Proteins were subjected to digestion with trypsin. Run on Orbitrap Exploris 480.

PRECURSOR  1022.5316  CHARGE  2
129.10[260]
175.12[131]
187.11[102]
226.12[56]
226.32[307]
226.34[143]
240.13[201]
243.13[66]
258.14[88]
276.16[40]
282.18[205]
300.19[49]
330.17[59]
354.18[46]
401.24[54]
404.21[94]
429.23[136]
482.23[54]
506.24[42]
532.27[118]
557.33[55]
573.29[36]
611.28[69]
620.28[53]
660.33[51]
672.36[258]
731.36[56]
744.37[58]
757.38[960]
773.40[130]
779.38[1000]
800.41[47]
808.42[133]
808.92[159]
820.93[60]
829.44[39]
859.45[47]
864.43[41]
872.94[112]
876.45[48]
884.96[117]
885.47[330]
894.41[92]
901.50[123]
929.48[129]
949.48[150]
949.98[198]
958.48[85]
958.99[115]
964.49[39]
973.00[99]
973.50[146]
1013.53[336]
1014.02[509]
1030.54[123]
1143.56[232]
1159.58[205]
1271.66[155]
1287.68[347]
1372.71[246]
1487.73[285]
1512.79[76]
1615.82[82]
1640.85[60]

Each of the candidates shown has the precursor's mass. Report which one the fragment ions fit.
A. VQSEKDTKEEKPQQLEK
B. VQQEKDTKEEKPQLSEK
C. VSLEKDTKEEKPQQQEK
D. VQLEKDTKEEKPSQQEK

C
Tally of matched b and y ions: 4 for A, 5 for B, 31 for C and 10 for D.

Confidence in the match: 0.99
Fragment assignments:
129.10  y1-H2O
187.11  b2
226.12  PQ internal
243.13  LE internal
258.14  y2-H2O
276.16  y2
282.18  b3-H2O
300.19  b3
330.17  SLE internal
354.18  PQQ internal
401.24  a4
404.21  y3
429.23  b4
482.23  PQQQ internal
532.27  y4
557.33  b5
611.28  PQQQE internal
660.33  y5
672.36  b6
744.37  y12^2
757.38  y6
773.40  b7
808.42  y13^2
808.92  y13^2+i
820.93  b14^2
864.43  y14-NH3^2
872.94  y14^2
884.96  b15^2
885.47  y7
901.50  b8
929.48  y15^2
949.48  b16^2
949.98  b16^2+i
964.49  y16-NH3^2
973.00  y16^2
973.50  y16^2+i
1013.53  prec-H2O^2
1014.02  prec-NH3^2
1030.54  b9
1143.56  y9
1159.58  b10
1271.66  y10
1287.68  b11
1372.71  y11
1487.73  y12
1512.79  b13
1615.82  y13
1640.85  b14